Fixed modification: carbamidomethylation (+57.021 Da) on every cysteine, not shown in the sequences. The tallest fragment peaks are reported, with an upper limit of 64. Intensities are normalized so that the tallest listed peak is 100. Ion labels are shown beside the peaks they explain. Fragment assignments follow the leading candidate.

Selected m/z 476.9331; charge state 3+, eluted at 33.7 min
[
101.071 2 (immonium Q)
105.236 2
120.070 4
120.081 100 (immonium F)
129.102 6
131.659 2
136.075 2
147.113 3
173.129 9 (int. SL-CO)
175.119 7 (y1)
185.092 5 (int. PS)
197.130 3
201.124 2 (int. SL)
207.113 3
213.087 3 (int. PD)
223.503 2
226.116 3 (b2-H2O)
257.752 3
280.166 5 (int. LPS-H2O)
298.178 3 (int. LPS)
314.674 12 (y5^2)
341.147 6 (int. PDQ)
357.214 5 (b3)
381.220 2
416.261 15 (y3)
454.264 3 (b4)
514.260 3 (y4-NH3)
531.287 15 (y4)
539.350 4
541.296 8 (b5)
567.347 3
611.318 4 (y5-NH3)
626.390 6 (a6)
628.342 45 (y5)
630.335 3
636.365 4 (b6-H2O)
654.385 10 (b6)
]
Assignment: DKLPSLFPDQLR
Confidence: 99%
Modified residues: none
Formula: C65H105N17O19
Calculated mass: 1427.7773 Da
Explained intensity: 87%
Bonds covered: 8 of 11
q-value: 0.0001
Observed mass: 1427.777 Da
Stretches of unproven order: D1-L3, Q10-L11

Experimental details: The digest was prepared with trypsin. Instrument and fragmentation method: Orbitrap Exploris 240, HCD.